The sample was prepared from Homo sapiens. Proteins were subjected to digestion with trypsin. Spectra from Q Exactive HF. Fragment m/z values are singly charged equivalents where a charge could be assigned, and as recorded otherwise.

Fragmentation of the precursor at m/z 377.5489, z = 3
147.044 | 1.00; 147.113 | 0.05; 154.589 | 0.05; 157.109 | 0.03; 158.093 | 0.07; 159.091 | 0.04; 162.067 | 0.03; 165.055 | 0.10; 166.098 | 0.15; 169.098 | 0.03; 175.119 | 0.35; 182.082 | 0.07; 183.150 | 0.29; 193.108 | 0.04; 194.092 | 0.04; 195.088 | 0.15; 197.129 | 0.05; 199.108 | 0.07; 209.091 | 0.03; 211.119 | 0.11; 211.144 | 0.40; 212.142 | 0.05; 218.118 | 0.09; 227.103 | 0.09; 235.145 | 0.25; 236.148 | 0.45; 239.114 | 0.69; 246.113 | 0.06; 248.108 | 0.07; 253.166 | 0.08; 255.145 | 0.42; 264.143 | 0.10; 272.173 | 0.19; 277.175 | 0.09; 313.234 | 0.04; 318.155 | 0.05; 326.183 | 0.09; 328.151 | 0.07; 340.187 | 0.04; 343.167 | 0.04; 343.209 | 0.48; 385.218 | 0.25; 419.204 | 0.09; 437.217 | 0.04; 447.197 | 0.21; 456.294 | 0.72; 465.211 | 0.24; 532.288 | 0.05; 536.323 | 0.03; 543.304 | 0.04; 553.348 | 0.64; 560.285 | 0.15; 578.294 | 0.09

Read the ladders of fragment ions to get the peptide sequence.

With a charge of 3+, the precursor at m/z 377.5489 amounts to 1129.625 Da as a neutral molecule.

y series, read from the C-terminus, beginning at water plus a proton (19.018):
y1 175.119: +156.101 = R
y2 272.173: +97.054 = P
y3 343.209: +71.036 = A
y4 456.294: +113.085 = L/I
y5 553.348: +97.054 = P
Last y ion to MH+: 577.28 = a stretch that the mass alone does not identify

Reading from the N-terminal end, the b series starts at a proton (1.007):
b2 239.114: +238.107 = a gap that fits H + T (order open)
b4 465.211: +226.097 = a gap that fits E + P (order open)
b5 578.294: +113.083 = L/I

These steps get as far as <238.107><226.097>LPLAPR, leaving the gaps open. Read L as L or I.

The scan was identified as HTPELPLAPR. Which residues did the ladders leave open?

238.107 = HT (calculated 238.107)
226.097 = PE (calculated 226.095)
Whole peptide: calculated 1129.624 Da, measured 1129.625.

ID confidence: very high, 99%
Ion assignments: 157.109 is y1-H2O; 158.093 is y1-NH3; 169.098 is internal AP; 175.119 is y1; 183.150 is internal LP-CO; 199.108 is internal TP; 209.091 is internal PE-H2O; 211.119 is a2; 211.144 is internal LP; 227.103 is internal PE; 239.114 is b2; 255.145 is y2-NH3; 272.173 is y2; 277.175 is y5²⁺; 318.155 is b3-H2O; 326.183 is y3-NH3; 328.151 is internal TPE; 340.187 is internal PEL; 343.209 is y3; 437.217 is a4; 447.197 is b4-H2O; 456.294 is y4; 465.211 is b4; 536.323 is y5-NH3; 553.348 is y5; 560.285 is b5-H2O; 578.294 is b5